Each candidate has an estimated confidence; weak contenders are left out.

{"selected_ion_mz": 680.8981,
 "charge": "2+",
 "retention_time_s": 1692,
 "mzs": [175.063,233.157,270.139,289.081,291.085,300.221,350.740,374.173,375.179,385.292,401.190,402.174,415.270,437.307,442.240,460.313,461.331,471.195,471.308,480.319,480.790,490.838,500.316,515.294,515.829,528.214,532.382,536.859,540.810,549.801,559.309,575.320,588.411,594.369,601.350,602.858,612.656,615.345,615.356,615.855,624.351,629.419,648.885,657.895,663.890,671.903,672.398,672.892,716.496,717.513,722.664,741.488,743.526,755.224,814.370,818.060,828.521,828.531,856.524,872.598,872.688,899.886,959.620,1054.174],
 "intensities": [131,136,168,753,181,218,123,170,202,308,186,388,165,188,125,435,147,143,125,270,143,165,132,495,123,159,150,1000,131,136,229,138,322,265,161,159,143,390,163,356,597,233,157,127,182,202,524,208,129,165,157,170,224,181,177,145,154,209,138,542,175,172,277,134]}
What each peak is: y4 at 460.313, y5 at 588.411, y6 at 716.496, y8 at 872.598, y9 at 959.620, y9++ at 480.319, y10++ at 536.859, y11++ at 594.369, b2 at 289.081, b3 at 402.174, b9++ at 515.294, b11++ at 615.345, y9-H2O++ at 471.308, b4-H2O at 471.195, b5-H2O at 528.214, b8-H2O++ at 442.240, b10-H2O++ at 549.801, a3 at 374.173, prec-H2O++ at 671.903, internal-KKK at 385.292
Top hit: (+42.01)-MDLSGVKKKSLL (secure)
PTMs: acetylation on the N-terminus | Elemental formula: C60H109N15O18S | Monoisotopic mass: 1359.7796 Da | Precursor mass error: +1.5 ppm | Share of listed intensity explained: 45% | Backbone bonds with an ion: 9 of 11 | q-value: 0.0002 | Protein: RNA-binding protein with serine-rich domain 1 (Rnps1, Q99M28) | Location: 1-12 | Taxon: Mus musculus | Measured neutral mass: 1359.782 Da | Order not shown by the fragments: G5-V6, S10-L11

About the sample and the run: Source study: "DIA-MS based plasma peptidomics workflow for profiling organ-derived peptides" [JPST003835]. The sample derives from Mus musculus. Conditions of this sample: material: cerebellum; extract: endogenous peptide extract. The spectra come from peptides that were not subjected to protease digestion. Spectrometer: timsTOF HT.